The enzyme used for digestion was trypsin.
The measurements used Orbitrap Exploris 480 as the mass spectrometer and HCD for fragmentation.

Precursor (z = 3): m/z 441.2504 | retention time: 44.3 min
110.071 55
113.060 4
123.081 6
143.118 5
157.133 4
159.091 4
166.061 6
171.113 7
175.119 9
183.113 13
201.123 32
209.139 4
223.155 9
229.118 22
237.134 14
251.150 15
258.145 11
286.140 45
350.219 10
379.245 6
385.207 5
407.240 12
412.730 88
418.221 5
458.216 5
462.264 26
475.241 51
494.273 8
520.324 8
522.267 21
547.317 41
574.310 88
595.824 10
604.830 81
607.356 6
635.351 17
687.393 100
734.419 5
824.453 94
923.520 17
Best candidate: LDGLVHLVGGWR
Probability: 0.50
Other possibilities: IDGLVHLVGGWR (confidence 0.50)
Mass alone cannot separate the I and L versions.
Measured neutral mass: 1320.729 Da
Labelled peaks for the leading candidate:
110.071	imm(H)
143.118	internal-GL-CO
159.091	imm(W)
171.113	internal-GL
175.119	y1
201.123	a2
209.139	internal-VH-CO
223.155	internal-HL-CO
229.118	b2
237.134	internal-VH
251.150	internal-HL
258.145	a3
286.140	b3
350.219	internal-LVH
385.207	internal-DGLV
407.240	internal-GLVH
412.730	y7++
418.221	y3
458.216	y4-NH3
462.264	y8++
475.241	y4
547.317	y10++
574.310	y5
595.824	y11-H2O++
604.830	y11++
607.356	a6
635.351	b6
687.393	y6
824.453	y7
923.520	y8